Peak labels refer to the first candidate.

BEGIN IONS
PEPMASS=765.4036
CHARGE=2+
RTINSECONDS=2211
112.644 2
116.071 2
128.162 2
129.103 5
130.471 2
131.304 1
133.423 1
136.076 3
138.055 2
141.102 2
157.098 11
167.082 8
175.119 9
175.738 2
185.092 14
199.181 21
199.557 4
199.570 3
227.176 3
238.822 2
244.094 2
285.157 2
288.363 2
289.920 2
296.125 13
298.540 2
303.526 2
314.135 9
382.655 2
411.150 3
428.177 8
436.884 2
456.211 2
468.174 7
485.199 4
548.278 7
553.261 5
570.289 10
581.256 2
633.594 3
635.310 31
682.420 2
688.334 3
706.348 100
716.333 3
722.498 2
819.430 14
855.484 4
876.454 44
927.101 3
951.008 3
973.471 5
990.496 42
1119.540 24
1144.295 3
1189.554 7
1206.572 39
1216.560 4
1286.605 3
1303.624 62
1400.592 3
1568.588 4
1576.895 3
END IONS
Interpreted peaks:
706.348	y7
1303.624	y13
876.454	y9
990.496	y10
1206.572	y12
635.310	y6
1119.540	y11
199.181	a2
185.092	int PS
819.430	y8
296.125	int PSE-H2O
157.098	int PS-CO
175.119	y1
314.135	int PSE
428.177	int PSEN
167.082	int PS-H2O
1189.554	y12-NH3
548.278	y5
973.471	y10-NH3
485.199	int PSENG
1286.605	y13-NH3
227.176	b2
688.334	y7-H2O
244.094	int EN
285.157	int NGI
Suggested sequence: LLPSENGIASTNTGR 0.99
Chemical formula: C63H108N20O24
Precursor mass error: +5.3 ppm
Intensity explained: 82%
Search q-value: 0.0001
Protein match: Disulfide oxidoreductase, putative (A0A3Q0KMX7)
Taxon: Schistosoma mansoni
Neutral mass: 1528.793 Da
Residues whose order the peaks leave open: T11-G14

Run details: The sample material stems from Schistosoma mansoni. Experimental condition: material: esophageal fragment; time: adult, 45 days after mouse infection. Peptides were generated by digestion with trypsin.